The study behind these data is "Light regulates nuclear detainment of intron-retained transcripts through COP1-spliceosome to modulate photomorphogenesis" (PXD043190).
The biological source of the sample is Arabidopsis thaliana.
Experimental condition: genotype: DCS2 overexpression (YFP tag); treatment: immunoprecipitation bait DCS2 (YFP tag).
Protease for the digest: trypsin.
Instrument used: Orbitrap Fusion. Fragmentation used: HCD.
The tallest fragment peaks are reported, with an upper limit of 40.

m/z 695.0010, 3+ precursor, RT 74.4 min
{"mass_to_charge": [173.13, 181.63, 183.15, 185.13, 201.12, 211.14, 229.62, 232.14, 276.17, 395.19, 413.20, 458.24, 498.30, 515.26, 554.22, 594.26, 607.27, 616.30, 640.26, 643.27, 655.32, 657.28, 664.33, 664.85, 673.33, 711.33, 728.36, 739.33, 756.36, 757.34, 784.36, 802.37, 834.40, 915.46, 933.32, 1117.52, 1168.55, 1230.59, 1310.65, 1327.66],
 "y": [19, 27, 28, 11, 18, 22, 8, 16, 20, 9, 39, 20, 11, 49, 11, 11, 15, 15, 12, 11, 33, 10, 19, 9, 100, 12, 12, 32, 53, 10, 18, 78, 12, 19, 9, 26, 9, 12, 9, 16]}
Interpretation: LAEDNNVPLSDIEGTGPEGR (high, 99%)
PTMs: none
Elemental formula: C86H139N25O35
Intensity explained: 80%
Precursor neutral mass: 2081.981 Da
Annotation: {"173.13": "int LS-28", "183.15": "int PL-28", "185.13": "b2", "201.12": "int LS", "211.14": "int PL", "229.62": "y4(2+)", "232.14": "y2", "413.20": "int PLSD", "458.24": "y4", "515.26": "y5", "616.30": "y6", "640.26": "b6-17", "655.32": "y7-18", "657.28": "b6", "664.33": "y13(2+)", "673.33": "y7", "728.36": "a7", "739.33": "b7-17", "756.36": "b7", "784.36": "y8-18", "802.37": "y8", "915.46": "y9", "1117.52": "y11", "1168.55": "b11", "1230.59": "y12", "1327.66": "y13"}